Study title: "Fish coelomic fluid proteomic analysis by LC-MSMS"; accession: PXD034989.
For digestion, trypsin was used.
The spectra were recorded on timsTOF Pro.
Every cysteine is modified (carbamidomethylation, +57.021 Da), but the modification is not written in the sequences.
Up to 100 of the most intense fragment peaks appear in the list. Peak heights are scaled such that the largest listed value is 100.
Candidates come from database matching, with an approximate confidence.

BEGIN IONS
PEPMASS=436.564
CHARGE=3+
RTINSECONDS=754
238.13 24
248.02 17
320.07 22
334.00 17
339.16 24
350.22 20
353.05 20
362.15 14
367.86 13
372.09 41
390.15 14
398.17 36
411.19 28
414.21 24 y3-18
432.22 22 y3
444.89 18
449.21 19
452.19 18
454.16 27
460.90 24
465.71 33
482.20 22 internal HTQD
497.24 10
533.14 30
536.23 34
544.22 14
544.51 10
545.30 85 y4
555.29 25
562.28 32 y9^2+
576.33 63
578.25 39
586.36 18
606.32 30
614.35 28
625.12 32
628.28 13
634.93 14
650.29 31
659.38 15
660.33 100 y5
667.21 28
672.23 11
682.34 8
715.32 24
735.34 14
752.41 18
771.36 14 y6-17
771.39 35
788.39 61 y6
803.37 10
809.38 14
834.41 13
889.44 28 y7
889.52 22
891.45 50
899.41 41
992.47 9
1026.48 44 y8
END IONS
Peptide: LAPHTQDLQER (99%)
PTMs: none
Elemental formula: C55H90N18O19
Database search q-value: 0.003